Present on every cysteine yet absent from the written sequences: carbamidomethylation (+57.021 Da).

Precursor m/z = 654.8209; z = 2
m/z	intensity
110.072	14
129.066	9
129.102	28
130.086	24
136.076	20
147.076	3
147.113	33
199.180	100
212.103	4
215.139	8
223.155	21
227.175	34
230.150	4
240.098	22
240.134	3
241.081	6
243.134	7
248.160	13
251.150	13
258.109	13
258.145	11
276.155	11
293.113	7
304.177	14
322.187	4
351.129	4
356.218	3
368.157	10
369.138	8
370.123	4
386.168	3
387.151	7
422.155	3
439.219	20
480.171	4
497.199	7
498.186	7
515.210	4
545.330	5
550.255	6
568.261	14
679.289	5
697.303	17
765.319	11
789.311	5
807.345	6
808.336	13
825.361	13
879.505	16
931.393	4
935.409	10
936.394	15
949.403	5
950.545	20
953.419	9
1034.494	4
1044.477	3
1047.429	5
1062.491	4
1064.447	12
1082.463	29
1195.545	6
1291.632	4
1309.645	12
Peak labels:
- 147.113: y1 +K
- 276.155: y2 +E
- 439.219: y3 +Y
- 568.261: y4 +E
- 697.303: y5 +E
- 825.361: y6 +Q
- 953.419: y7 +Q
- 1082.463: y8 +E
- 1195.545: y9 +L
- 227.175: b2 +LL
- 356.218: b3 +E
- 129.102: y1-H2O
- 130.086: y1-NH3
- 258.145: y2-H2O
- 550.255: y4-H2O
- 679.289: y5-H2O
- 807.345: y6-H2O
- 808.336: y6-NH3
- 935.409: y7-H2O
- 936.394: y7-NH3
- 1064.447: y8-H2O
- 199.180: a2
- 215.139: internal LE-CO
- 240.098: internal EQ-H2O
- 243.134: internal LE
- 258.109: internal EQ
- 293.113: internal EY
- 368.157: internal EQQ-H2O
- 369.138: internal QEE-H2O
- 386.168: internal EQQ
- 387.151: internal QEE
- 422.155: internal EEY
- 515.210: internal EQQE
- 136.076: imm(Y)
Assignment: LLEQQEEYEK, high, 99%
Elemental formula: C57H89N13O22 | Error: +2.1 ppm | Bonds covered: 9 of 9 | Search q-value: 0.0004 | Neutral mass: 1307.627 Da | Stretches of unproven order: none

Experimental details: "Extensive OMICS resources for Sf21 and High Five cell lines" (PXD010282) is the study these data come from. Species in the dataset: Spodoptera frugiperda and Trichoplusia ni. Sample conditions: strain: Sf21; material: cells; extract: tryptic peptides, high pH reversed-phase prefractionated; method: MaxQuant Andromeda peak list, HCD FTMS. The proteins underwent trypsin digestion. Charge deconvolution was applied to those fragments whose charge was readable.